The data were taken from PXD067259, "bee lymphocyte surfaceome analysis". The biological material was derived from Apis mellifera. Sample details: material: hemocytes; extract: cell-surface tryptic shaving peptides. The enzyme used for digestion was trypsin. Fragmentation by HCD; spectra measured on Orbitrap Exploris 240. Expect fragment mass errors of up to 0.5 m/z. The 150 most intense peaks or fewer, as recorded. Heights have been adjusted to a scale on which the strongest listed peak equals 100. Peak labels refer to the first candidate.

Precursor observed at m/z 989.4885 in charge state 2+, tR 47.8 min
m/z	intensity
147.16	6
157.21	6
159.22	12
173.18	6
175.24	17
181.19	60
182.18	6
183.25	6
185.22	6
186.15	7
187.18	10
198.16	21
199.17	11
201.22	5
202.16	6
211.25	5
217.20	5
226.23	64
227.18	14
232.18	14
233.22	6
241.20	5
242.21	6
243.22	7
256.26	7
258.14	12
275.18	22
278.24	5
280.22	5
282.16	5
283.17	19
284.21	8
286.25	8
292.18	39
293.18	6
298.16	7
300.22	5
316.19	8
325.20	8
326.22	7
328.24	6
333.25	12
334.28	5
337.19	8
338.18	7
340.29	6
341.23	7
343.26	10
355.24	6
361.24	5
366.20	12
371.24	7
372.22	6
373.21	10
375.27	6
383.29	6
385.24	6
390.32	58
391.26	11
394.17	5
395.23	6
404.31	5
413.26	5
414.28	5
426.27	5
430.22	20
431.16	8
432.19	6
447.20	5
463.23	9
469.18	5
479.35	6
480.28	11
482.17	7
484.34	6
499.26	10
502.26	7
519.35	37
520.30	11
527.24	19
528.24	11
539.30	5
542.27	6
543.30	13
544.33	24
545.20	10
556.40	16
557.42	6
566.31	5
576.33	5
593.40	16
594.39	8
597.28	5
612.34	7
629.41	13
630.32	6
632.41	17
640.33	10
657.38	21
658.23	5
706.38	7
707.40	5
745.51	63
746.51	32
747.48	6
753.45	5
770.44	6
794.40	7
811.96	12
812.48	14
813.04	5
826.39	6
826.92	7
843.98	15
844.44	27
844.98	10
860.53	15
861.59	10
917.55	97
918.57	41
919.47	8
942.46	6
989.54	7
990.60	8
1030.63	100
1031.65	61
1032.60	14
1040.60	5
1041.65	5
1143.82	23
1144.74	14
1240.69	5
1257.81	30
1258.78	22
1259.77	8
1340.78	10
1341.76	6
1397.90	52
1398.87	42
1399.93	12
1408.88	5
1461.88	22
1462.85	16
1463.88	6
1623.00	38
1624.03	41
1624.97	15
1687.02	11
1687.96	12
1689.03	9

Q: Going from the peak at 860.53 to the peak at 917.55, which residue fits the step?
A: The peaks are 57.02 apart, matching glycine (G) with residue mass 57.02.

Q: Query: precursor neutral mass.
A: 1976.962 Da. Working: subtract the proton mass 1.00728 from the m/z, then multiply by 2.

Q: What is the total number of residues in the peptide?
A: Peptide length = 18 residues.

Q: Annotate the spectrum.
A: 175.24 -> y1; 232.18 -> y2; 333.25 -> y3; 390.32 -> y4; 519.35 -> y5; 632.41 -> y6; 745.51 -> y7; 860.53 -> y8; 917.55 -> y9; 1030.63 -> y10; 1143.82 -> y11; 1257.81 -> y12; 629.41 -> y12^2; 1461.88 -> y14; 1687.02 -> y16; 843.98 -> y16^2; 292.18 -> b2; 157.21 -> y1-H2O; 316.19 -> y3-NH3; 373.21 -> y4-NH3; 502.26 -> y5-NH3; 1240.69 -> y12-NH3; 275.18 -> b2-NH3; 371.24 -> b3-H2O; 499.26 -> b4-H2O; 556.40 -> b5-H2O; 361.24 -> a3; 391.26 -> y4 M+1; 520.30 -> y5 M+1; 746.51 -> y7 M+1; 861.59 -> y8 M+1; 918.57 -> y9 M+1; 1031.65 -> y10 M+1; 1144.74 -> y11 M+1; 1258.78 -> y12 M+1; 1462.85 -> y14 M+1; 1687.96 -> y16 M+1

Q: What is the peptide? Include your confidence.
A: {"YQPQGM[Oxidation]NILGDLIEGTGR": "99%"}

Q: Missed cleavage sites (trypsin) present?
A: Missed cleavages: none.

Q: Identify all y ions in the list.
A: y1, y2, y3, y4, y5, y6, y7, y8, y9, y10, y11, y12, y14 and y16.